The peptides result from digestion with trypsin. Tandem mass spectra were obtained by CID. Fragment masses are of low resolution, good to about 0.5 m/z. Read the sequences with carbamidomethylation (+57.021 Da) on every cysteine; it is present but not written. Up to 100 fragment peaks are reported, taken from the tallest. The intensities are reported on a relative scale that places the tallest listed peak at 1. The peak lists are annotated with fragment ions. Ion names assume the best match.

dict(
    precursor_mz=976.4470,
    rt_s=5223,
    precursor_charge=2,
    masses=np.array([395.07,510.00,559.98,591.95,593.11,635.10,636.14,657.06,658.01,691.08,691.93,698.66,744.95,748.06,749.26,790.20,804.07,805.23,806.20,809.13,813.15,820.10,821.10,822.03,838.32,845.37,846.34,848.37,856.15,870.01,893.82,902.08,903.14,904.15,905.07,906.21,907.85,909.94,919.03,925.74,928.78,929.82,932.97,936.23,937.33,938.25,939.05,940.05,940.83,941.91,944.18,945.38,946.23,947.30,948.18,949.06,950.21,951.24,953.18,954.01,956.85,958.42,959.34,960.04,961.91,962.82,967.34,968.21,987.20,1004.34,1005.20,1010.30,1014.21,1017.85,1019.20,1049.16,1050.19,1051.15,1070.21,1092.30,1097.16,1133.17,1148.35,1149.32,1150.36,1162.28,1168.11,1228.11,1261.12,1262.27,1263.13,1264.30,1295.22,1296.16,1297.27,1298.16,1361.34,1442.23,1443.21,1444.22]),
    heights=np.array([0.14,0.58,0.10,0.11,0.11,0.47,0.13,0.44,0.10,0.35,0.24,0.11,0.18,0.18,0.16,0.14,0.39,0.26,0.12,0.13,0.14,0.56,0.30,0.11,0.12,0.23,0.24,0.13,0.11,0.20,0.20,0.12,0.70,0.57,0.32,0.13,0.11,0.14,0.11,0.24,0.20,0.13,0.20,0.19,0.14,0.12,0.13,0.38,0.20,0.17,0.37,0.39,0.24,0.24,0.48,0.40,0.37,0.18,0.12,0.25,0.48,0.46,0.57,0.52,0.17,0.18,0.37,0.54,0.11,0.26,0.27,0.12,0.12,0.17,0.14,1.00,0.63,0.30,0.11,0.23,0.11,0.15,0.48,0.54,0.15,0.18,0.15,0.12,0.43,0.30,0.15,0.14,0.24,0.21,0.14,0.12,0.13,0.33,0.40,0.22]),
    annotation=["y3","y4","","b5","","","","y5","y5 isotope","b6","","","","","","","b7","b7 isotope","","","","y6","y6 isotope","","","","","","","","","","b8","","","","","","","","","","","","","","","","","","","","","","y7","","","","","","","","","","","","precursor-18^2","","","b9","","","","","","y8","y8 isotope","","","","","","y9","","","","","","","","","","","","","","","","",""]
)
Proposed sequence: DVMDMVLVTQYFDTM[Oxidation]K
Certainty: high, 99%
PTMs: oxidation on M15
Chemical formula: C85H134N18O28S3
Theoretical neutral mass: 1950.8777 Da
Cleavages seen: 9 of 15
Neutral mass: 1950.879 Da
Residues the ladder does not order: D1-M5, T14-K16